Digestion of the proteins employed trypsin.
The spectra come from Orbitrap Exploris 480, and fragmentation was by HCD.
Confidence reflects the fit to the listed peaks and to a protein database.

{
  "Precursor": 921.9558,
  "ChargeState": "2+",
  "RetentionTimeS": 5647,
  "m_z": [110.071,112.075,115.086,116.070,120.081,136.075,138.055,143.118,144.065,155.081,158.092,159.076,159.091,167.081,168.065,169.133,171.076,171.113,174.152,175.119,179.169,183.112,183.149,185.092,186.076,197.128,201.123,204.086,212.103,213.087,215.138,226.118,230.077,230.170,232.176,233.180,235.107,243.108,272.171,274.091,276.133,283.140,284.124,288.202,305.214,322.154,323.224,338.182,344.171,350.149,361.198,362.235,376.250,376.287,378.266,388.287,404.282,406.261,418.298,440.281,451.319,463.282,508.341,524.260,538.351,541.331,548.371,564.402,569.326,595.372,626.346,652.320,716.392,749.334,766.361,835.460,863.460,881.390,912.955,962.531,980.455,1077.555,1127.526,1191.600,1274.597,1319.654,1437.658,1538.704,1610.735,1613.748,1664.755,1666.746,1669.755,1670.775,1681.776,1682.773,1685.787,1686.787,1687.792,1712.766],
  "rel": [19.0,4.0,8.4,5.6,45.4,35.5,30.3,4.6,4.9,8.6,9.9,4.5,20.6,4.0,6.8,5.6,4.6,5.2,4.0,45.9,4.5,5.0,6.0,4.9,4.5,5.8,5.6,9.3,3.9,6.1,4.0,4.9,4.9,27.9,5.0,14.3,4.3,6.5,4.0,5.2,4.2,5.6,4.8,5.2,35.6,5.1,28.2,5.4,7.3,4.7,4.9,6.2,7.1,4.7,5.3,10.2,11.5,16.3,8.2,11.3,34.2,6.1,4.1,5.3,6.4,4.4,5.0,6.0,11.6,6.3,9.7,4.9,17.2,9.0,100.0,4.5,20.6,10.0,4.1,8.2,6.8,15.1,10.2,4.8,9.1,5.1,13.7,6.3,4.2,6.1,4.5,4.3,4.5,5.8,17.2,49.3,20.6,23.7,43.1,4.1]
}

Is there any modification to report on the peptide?
Modified: yes (a TMTpro tag on the N-terminus).

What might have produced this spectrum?
(tmtpro)-TYFFVDNQYWR
Conf.: 0.99
Other possibilities: nothing close

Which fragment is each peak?
m/z 120.081: immonium F
m/z 136.075: immonium Y
m/z 158.092: y1-NH3
m/z 159.091: immonium W
m/z 175.119: y1
m/z 305.214: tag ion
m/z 344.171: y2-NH3
m/z 361.198: y2
m/z 378.266: a1
m/z 406.261: b1
m/z 524.260: y3
m/z 541.331: a2
m/z 569.326: b2
m/z 652.320: y4
m/z 716.392: b3
m/z 749.334: y5-NH3
m/z 766.361: y5
m/z 863.460: b4
m/z 881.390: y6
m/z 912.955: p-H2O++
m/z 962.531: b5
m/z 980.455: y7
m/z 1077.555: b6
m/z 1127.526: y8
m/z 1191.600: b7
m/z 1274.597: y9
m/z 1319.654: b8
m/z 1437.658: y10